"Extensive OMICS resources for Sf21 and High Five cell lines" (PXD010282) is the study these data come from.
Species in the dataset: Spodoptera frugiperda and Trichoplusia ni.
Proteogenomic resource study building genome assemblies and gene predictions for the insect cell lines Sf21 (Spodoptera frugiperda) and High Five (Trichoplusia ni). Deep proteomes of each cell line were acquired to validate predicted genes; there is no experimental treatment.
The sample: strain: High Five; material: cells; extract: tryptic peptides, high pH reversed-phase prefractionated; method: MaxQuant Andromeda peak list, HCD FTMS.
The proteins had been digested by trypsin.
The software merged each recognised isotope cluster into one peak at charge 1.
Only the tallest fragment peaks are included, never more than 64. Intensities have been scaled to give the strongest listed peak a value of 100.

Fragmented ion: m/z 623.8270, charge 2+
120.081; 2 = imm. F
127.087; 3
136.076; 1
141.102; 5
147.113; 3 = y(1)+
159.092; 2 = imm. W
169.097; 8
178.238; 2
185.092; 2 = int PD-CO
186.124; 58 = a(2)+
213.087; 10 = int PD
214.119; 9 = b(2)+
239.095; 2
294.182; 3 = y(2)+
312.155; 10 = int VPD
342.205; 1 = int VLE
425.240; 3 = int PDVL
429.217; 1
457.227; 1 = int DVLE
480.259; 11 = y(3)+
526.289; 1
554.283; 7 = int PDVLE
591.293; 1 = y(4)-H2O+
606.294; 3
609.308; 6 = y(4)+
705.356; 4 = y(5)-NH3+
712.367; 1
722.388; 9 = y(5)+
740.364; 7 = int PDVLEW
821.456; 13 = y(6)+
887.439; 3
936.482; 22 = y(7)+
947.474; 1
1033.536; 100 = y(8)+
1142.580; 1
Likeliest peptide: NVPDVLEWFK
Certainty: 99%
Elemental formula: C60H87N13O16
Error: +0.1 ppm
Share of listed intensity explained: 90%
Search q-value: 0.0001